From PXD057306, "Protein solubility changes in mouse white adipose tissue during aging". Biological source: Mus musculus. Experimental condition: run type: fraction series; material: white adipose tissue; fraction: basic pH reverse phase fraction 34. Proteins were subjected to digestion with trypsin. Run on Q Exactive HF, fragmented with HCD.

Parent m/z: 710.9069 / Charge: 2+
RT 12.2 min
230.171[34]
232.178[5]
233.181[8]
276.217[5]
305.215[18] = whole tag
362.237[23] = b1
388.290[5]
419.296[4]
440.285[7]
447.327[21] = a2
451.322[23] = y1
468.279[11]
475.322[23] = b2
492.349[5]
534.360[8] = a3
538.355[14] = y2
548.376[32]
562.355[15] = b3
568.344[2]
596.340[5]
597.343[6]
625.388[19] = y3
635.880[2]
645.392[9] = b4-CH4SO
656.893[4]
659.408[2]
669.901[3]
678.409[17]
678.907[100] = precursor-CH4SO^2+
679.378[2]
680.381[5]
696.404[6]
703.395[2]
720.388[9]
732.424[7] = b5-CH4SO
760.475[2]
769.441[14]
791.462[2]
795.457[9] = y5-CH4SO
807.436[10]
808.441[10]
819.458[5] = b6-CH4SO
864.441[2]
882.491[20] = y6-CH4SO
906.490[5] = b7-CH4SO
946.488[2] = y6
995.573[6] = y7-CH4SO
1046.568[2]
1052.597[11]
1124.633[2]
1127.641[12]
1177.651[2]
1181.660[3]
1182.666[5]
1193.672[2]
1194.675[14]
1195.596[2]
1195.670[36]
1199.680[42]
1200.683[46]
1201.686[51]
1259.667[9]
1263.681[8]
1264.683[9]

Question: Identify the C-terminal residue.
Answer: K (lysine).

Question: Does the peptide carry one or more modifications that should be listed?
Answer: Yep: a TMTpro tag on the N-terminus, oxidation on M4 and a TMTpro tag on K8.

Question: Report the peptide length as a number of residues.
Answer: Residues: 8.

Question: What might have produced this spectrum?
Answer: [TMTpro]-GISM[Oxidation]SSSK[TMTpro] (99%)

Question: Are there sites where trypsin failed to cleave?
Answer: No missed cleavages.

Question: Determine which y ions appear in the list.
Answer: y1, y2, y3 and y6.

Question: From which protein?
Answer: Talin-1 (Tln1, P26039), residues 1307 to 1314.